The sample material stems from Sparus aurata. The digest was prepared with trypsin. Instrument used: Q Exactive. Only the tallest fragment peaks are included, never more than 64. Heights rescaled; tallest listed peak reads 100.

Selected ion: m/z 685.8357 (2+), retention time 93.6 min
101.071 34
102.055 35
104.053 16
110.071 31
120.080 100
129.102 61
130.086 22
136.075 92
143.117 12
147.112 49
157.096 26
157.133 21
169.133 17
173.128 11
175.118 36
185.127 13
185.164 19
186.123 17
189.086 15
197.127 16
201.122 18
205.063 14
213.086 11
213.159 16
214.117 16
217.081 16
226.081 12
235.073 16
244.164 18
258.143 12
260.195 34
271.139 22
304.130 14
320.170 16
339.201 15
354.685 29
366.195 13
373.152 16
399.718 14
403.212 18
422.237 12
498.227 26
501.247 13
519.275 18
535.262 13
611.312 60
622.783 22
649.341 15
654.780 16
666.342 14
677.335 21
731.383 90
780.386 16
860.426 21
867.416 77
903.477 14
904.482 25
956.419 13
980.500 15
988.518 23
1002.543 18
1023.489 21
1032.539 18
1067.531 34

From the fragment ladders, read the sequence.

The precursor's neutral mass is 1369.657 Da, given m/z 685.8357 and charge 2+.

y ladder, read from the C-terminal end, beginning with water plus a proton (19.018):
y1 147.112: +128.094 = K
y2 260.195: +113.083 = L/I
y? 519.275: +259.080 = a gap consistent with C(+57.02) + V, or M + Q
y? 666.342: +147.067 = F
y? 780.386: +114.044 = N
y? 867.416: +87.030 = S
y? 980.500: +113.084 = L/I
y? 1067.531: +87.031 = S
Step from the last y ion to MH+: 303.13 = a gap consistent with M(+15.99) + R

Start at 1.007 (a proton) and follow the b series from the N-terminus:
b? 157.096: +156.089 = a gap consistent with R, or G + V
b? 304.130: +147.034 = M(+15.99)

That gives <156.089>M[+15.9949]SLSNF<259.080>LK; these steps do not settle the rest. I and L are not distinguished.

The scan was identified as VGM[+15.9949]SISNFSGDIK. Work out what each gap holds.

- VG: calculated 156.090, observed 156.089
- SGD: calculated 259.080, observed 259.080
Total: 1369.655 Da calculated, 1369.657 Da from the precursor.

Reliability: confident
Fragment annotation: y1 147.112, y2 260.195, y5 519.275, y6 666.342, y7 780.386, y8 867.416, y9 980.500, y10 1067.531, b2 157.096, b3 304.130, y1-NH3 130.086, b4-H2O 373.152, a2 129.102, Imm-M 104.053, Imm-F 120.080